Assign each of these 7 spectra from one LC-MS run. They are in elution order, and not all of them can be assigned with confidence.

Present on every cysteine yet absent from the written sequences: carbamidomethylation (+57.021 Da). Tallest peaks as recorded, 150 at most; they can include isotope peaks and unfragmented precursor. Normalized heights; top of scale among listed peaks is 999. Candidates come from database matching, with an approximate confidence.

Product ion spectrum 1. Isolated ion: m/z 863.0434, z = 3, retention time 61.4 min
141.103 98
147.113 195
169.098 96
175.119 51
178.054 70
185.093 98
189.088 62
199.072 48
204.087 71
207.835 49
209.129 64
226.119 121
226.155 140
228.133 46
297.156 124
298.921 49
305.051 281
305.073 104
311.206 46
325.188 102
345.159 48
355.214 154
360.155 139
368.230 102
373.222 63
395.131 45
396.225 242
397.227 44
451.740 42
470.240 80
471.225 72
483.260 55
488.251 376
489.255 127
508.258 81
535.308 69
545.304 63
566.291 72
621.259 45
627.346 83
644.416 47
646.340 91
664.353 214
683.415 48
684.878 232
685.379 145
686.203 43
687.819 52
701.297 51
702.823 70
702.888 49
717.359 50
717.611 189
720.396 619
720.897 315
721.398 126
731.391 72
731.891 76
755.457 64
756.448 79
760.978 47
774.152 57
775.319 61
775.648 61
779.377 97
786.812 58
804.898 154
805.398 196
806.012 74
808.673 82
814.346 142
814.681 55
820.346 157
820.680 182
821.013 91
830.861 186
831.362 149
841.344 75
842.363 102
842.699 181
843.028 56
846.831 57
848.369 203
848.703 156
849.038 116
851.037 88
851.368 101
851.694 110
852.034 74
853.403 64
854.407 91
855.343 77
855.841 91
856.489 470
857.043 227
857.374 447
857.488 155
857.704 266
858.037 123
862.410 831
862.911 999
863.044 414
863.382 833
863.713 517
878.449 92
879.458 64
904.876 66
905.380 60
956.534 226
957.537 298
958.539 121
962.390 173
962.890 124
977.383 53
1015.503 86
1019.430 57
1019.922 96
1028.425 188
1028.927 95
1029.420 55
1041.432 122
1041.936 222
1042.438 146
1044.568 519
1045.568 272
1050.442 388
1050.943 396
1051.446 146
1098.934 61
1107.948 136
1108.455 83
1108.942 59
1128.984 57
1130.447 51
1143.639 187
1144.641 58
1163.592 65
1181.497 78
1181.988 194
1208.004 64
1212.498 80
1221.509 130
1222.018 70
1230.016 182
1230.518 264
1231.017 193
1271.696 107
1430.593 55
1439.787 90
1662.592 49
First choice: KPFDPENTEEAEFHVDESTTVK plus a calcium ion in place of two protons (+37.947 Da), site not determined
Confidence: uncertain
Could also be: none in contention
Observed mass: 2586.108 Da
Matched peaks:
863.382,prec+++ 13C
863.713,prec+++ 13C2
857.374,prec-NH3+++
863.044,prec+++
1050.943,y18++ 13C
1050.442,y18++
488.251,b4
857.704,prec-NH3+++ 13C
1230.518,y21++ 13C
857.043,prec-H2O+++
1041.936,y18-NH3++
664.353,y6
147.113,y1
1231.017,y21++ 13C2
1230.016,y21++
820.680,y21+++ 13C
962.390,b16++
820.346,y21+++
355.214,b3-H2O
1042.438,y18-NH3++ 13C
1051.446,y18++ 13C2
226.155,b2
360.155,int(PFD)
1107.948,y19++
1221.509,y21-NH3++
489.255,b4 13C
962.890,b16++ 13C
858.037,prec-NH3+++ 13C2
1041.432,y18-H2O++
779.377,y7
878.449,y8
821.013,y21+++ 13C2
646.340,y6-H2O
855.841,b14++ 13C
1015.503,y9
1108.455,y19++ 13C
508.258,y9++
1212.498,b21-NH3++
470.240,b4-H2O
1181.497,y20++
855.343,b14++
471.225,b4-NH3
1222.018,y21-NH3++ 13C
535.308,y5
904.876,b15++
209.129,b2-NH3
879.458,y8 13C
373.222,b3
905.380,b15++ 13C
786.812,b13++
846.831,b14-NH3++

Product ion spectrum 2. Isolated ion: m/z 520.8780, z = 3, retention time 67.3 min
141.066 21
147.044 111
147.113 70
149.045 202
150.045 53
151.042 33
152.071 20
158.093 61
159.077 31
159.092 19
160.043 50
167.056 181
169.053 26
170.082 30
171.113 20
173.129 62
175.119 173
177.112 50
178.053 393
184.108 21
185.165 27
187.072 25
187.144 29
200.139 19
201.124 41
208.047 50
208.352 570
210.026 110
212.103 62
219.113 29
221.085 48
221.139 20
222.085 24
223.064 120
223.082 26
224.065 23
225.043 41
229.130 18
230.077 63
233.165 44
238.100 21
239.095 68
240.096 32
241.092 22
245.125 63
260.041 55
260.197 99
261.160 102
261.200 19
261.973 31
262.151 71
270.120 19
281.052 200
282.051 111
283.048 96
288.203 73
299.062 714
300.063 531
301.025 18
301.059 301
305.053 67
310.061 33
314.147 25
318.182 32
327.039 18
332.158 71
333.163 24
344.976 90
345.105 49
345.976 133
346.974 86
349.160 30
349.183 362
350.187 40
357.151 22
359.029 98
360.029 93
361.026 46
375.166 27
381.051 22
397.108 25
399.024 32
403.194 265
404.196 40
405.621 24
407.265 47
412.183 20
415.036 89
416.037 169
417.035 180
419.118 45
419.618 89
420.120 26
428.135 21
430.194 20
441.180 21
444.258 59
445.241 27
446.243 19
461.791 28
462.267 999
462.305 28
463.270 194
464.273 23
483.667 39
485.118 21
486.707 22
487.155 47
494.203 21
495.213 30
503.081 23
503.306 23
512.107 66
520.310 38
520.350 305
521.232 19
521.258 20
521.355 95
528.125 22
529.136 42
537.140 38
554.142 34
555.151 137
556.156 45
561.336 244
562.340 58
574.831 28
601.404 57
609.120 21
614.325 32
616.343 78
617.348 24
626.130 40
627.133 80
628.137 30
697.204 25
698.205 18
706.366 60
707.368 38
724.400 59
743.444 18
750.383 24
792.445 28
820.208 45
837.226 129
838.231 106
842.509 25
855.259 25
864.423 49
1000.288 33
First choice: GGDDLDPNYVLSSR with an iron(III) ion in place of three protons (+52.911 Da); the site is not settled
Confidence: probable
Could also be: none in contention
Observed mass: 1559.612 Da
Matched peaks:
462.267,y4
349.183,y3
561.336,y5
463.270,y4 13C
175.119,y1
837.226,b8
838.231,b8 13C
332.158,y3-NH3
262.151,y2
245.125,y2-NH3
230.077,b3
158.093,y1-NH3
444.258,y4-H2O
724.400,y6
562.340,y5 13C
345.105,b4
626.130,b6
350.187,y3 13C
1000.288,b9
375.166,int(PNY)
445.241,y4-NH3
333.163,y3-NH3 13C
464.273,y4 13C2

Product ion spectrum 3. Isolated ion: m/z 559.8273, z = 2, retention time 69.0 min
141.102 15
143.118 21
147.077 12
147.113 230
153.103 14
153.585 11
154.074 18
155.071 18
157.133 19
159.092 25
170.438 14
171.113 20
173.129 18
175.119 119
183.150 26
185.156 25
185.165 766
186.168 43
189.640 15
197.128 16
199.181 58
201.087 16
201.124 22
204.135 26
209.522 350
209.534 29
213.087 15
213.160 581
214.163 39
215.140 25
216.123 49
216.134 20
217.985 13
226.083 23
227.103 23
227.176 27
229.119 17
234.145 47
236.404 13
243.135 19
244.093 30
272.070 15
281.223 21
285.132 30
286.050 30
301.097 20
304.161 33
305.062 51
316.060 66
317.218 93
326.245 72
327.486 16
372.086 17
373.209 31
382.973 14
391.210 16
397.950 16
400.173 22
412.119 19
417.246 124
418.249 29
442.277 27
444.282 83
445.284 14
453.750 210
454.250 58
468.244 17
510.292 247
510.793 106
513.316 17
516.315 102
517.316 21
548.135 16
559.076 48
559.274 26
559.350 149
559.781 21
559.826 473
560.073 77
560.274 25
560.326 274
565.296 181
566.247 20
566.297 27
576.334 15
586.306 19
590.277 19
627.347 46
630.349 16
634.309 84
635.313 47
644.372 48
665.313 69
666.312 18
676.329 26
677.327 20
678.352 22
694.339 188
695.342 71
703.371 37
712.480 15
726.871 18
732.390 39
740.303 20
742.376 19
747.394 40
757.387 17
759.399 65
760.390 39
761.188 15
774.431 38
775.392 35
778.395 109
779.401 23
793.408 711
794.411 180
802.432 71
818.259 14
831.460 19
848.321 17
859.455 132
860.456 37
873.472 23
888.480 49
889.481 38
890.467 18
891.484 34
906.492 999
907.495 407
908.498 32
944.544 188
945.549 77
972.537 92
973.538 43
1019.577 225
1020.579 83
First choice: VLIVEPEGIK + a sodium ion in place of a proton (+21.982 Da) (site open)
Confidence: probable
Could also be: none in contention
Observed mass: 1117.640 Da
Matched peaks:
906.492,y8
185.165,a2
793.408,y7
213.160,b2
559.826,prec++
907.495,y8 13C
560.326,prec++ 13C
510.292,y9++
147.113,y1
1019.577,y9
453.750,y8++
944.544,a9
694.339,y6
565.296,y5
794.411,y7 13C
859.455,b8
510.793,y9++ 13C
317.218,y3
972.537,b9
1020.579,y9 13C
945.549,a9 13C
326.245,b3
802.432,b7
695.342,y6 13C
454.250,y8++ 13C
199.181,int(LI-CO)
888.480,y8-H2O
186.168,a2 13C
973.538,b9 13C
214.163,b2 13C
889.481,y8-H2O 13C
860.456,b8 13C
775.392,y7-H2O
908.498,y8 13C2
227.176,int(LI)
566.297,y5 13C
676.329,y6-H2O
227.103,int(EP)
201.124,int(VE-CO)
143.118,int(GI-CO)
171.113,int(GI)
677.327,y6-H2O 13C
831.460,a8
229.119,int(VE)
468.244,y4

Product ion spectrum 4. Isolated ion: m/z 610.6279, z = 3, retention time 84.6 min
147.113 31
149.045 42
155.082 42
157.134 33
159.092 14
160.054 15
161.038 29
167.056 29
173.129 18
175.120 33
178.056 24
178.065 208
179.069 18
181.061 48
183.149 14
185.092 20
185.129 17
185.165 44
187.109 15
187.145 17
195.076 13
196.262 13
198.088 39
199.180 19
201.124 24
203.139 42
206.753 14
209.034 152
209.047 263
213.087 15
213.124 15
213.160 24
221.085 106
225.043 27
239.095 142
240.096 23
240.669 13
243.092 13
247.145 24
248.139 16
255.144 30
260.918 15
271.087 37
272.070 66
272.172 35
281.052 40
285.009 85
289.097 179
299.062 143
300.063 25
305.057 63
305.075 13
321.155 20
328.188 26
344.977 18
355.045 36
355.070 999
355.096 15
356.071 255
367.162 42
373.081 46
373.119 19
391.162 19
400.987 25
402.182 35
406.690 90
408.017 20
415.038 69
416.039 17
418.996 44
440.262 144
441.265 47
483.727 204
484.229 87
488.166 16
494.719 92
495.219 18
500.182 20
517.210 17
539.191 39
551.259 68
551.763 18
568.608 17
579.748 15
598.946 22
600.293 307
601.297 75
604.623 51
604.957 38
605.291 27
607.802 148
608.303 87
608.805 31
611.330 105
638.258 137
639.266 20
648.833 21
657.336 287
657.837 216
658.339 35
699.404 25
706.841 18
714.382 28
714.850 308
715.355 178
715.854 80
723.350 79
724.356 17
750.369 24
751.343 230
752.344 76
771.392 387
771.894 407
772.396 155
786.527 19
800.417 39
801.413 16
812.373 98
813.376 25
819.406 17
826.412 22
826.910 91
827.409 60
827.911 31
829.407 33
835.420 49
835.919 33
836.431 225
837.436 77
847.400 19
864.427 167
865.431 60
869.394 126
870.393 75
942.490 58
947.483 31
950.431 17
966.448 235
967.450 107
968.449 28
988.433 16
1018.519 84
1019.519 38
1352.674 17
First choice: CQLDVLLPGPDCPAPR and a sodium ion in place of a proton (+21.982 Da), position not fixed by the fragments
Confidence: probable
Could also be: none in contention
Species: Mus musculus; Observed mass: 1828.862 Da
Matched peaks:
771.894,y14++ 13C
771.392,y14++
714.850,y13++
600.293,y5
966.448,y9
751.343,b6
836.431,a7
483.727,y9++
289.097,b2
715.355,y13++ 13C
864.427,b7
772.396,y14++ 13C2
440.262,y4
638.258,b5
869.394,y8
967.450,y9 13C
812.373,y7
826.910,y15-NH3++
406.690,y7++
484.229,y9++ 13C
715.854,y13++ 13C2
723.350,a6
837.436,a7 13C
752.344,b6 13C
601.297,y5 13C
870.393,y8 13C
272.070,b2-NH3
827.409,y15-NH3++ 13C
865.431,b7 13C
604.623,prec-H2O+++
835.420,y15++
441.265,y4 13C
367.162,int(PGPD)
539.191,b4
604.957,prec-H2O+++ 13C
271.087,b2-H2O
402.182,b3
272.172,y2
175.120,y1
835.919,y15++ 13C
827.911,y15-NH3++ 13C2
255.144,y2-NH3
968.449,y9 13C2
605.291,prec-H2O+++ 13C2
813.376,y7 13C
826.412,y15-H2O++
639.266,b5 13C
847.400,b7-NH3
373.119,int(PDC)
724.356,a6 13C

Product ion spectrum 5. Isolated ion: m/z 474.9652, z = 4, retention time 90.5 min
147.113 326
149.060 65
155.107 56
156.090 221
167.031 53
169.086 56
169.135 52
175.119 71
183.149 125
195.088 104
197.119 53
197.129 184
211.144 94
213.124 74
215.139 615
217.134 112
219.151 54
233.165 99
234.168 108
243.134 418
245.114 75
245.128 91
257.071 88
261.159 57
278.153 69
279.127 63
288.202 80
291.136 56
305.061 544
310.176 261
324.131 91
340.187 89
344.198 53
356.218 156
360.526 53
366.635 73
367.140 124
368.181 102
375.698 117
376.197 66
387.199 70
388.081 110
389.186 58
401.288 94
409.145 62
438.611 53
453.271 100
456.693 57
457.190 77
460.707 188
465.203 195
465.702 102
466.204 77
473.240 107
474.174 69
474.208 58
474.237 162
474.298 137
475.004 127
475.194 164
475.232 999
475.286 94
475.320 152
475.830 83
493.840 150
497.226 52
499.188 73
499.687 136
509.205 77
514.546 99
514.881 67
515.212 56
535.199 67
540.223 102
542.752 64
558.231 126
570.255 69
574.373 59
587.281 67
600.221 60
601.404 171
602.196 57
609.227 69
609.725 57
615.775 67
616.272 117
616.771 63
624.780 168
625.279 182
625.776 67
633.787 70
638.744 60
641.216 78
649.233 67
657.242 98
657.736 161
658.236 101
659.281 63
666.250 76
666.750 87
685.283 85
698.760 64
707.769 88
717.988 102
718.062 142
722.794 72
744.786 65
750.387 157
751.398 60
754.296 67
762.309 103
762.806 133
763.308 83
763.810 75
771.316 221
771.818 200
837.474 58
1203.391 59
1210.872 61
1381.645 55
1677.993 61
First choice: LEIPLNSDFQDNYYK and a calcium ion in place of two protons (+37.947 Da), position not fixed by the fragments
Confidence: probable
Could also be: none in contention
Species: Mus musculus; Observed mass: 1895.832 Da
Matched peaks:
215.139,a2
243.134,b2
147.113,y1
310.176,y2
771.316,y12++
771.818,y12++ 13C
657.736,y10-NH3++
356.218,b3
762.806,y12-NH3++
388.081,int(SD[Cation:Ca]F)
473.240,y3
762.309,y12-H2O++
658.236,y10-NH3++ 13C
453.271,b4
657.242,y10-H2O++
340.187,int(EIP)
666.750,y10++ 13C
685.283,y5-NH3
763.308,y12-NH3++ 13C
666.250,y10++
763.810,y12-NH3++ 13C2
722.794,y11++
570.255,y4-NH3
609.227,y9++
587.281,y4
600.221,y9-H2O++
609.725,y9++ 13C

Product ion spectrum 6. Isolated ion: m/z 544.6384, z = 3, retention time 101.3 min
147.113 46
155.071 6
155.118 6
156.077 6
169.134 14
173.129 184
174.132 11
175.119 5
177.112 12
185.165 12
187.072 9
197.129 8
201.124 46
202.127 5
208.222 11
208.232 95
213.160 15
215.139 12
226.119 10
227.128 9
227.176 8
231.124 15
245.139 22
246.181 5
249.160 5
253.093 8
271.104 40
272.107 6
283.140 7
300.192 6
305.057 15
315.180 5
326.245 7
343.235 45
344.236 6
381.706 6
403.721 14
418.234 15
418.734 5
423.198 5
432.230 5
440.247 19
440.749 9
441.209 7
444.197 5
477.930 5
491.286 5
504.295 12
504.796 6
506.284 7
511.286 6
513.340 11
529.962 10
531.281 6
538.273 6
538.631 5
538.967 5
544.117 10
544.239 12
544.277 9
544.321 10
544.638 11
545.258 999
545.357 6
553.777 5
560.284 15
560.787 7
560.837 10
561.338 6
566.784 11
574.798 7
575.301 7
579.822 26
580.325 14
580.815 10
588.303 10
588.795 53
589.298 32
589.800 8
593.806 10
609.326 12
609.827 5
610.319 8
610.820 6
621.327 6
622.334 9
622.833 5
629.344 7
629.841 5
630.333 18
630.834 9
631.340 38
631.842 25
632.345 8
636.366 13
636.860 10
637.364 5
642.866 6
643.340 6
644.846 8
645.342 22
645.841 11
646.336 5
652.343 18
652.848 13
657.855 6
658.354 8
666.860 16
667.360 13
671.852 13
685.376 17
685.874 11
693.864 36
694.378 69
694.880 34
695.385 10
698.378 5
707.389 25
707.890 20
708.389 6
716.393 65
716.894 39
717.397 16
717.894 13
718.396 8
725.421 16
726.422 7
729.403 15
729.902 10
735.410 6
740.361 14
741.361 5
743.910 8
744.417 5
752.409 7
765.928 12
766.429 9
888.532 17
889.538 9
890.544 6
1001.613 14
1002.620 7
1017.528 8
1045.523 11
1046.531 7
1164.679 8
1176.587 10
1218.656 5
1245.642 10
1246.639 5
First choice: TVVILIETPDGIPVK with a calcium ion in place of two protons (+37.947 Da); the site is not settled
Confidence: probable
Could also be: none in contention
Species: Mus musculus; Observed mass: 1630.893 Da
Matched peaks:
173.129,a2
716.393,y13++
201.124,b2
147.113,y1
343.235,y3
716.894,y13++ 13C
707.389,y13-H2O++
707.890,y13-H2O++ 13C
717.397,y13++ 13C2
666.860,y12++
725.421,y7
717.894,y13++ 13C3
667.360,y12++ 13C
765.928,y14++
174.132,a2 13C
513.340,y5
544.638,prec+++
1176.587,b11
766.429,y14++ 13C
610.319,y11++
658.354,y12-H2O++ 13C
326.245,int(VIL)
726.422,y7 13C
708.389,y13-H2O++ 13C2
610.820,y11++ 13C
300.192,b3
657.855,y12-H2O++
344.236,y3 13C
538.631,prec-H2O+++
202.127,b2 13C
538.967,prec-H2O+++ 13C
246.181,y2
553.777,y10++
477.930,y13+++

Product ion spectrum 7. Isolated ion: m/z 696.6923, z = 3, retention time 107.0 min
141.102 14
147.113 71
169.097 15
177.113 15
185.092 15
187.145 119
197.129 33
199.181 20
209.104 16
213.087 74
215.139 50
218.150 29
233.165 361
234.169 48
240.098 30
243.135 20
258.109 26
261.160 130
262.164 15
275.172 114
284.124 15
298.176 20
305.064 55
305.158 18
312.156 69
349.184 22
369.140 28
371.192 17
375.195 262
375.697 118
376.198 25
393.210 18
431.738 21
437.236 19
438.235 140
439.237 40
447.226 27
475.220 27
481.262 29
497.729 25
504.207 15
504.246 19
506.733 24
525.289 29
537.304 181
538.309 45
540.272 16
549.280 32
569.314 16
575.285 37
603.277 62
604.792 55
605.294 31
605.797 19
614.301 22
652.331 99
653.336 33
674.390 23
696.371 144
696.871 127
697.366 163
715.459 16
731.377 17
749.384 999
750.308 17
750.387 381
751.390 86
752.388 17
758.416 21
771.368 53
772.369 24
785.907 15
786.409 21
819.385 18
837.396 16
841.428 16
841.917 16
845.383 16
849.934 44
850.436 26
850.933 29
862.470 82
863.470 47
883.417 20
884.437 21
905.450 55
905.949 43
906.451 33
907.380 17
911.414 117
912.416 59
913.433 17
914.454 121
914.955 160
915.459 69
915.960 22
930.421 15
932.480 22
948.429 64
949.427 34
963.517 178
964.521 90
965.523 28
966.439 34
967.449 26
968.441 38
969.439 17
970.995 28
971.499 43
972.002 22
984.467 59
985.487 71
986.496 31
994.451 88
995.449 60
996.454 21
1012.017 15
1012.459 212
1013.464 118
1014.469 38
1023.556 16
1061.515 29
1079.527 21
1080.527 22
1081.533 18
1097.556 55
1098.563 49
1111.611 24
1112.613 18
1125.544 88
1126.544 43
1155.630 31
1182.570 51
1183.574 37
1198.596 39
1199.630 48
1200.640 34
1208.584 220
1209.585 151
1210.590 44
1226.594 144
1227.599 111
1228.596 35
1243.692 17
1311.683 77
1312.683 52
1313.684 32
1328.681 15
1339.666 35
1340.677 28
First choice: FLEQELETITIPDVYGAK, carrying a sodium ion in place of a proton (+21.982 Da) at an undetermined site
Confidence: probable
Could also be: none in contention
Species: Mus musculus; Observed mass: 2087.055 Da
Matched peaks:
749.384,y7
750.387,y7 13C
233.165,a2
375.195,y7++
1208.584,b10-H2O
1012.459,b8
537.304,y5
963.517,y9
914.955,y16++ 13C
1209.585,b10-H2O 13C
1226.594,b10
438.235,y4
261.160,b2
914.454,y16++
187.145,int(TI-CO)
1013.464,b8 13C
375.697,y7++ 13C
911.414,b7
275.172,y3
1227.599,b10 13C
652.331,y6
964.521,y9 13C
994.451,b8-H2O
1125.544,b9
751.390,y7 13C2
862.470,y8
1311.683,a11
213.087,int(PD)
147.113,y1
312.156,int(PDV)
915.459,y16++ 13C2
603.277,int(PDVYGA)
995.449,b8-H2O 13C
984.467,a8
912.416,b7 13C
1097.556,a9
905.450,y16-H2O++
1312.683,a11 13C
215.139,int(TI)
1098.563,a9 13C
234.169,a2 13C
863.470,y8 13C
538.309,y5 13C
1210.590,b10-H2O 13C2
849.934,y15++
1126.544,b9 13C
905.949,y16-H2O++ 13C
971.499,y17++ 13C
439.237,y4 13C
1198.596,a10
1014.469,b8 13C2
1339.666,b11
1228.596,b10 13C2
906.451,y16-H2O++ 13C2
653.336,y6 13C
197.129,int(TI-H2O)
1313.684,a11 13C2
240.098,int(EQ-H2O)
218.150,y2
850.933,y15++ 13C2
970.995,y17++
965.523,y9 13C2
1340.677,b11 13C
475.220,int(PDVY)
258.109,int(EQ)
850.436,y15++ 13C
376.198,y7++ 13C2
915.960,y16++ 13C3
972.002,y17++ 13C2
786.409,y14++ 13C
996.454,b8-H2O 13C2
431.738,y8++
243.135,int(LE)
883.417,a7
752.388,y7 13C3
731.377,y7-H2O
371.192,int(LEQ)
841.428,y15-NH3++
262.164,b2 13C
1328.681,y12
785.907,y14++
185.092,int(PD-CO)

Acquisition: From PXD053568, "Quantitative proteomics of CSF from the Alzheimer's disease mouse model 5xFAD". The sample derives from Mus musculus. Experimental condition: material: cerebrospinal fluid. The peptides result from digestion with trypsin. Tandem mass spectra were obtained on Q Exactive HF by means of HCD fragmentation.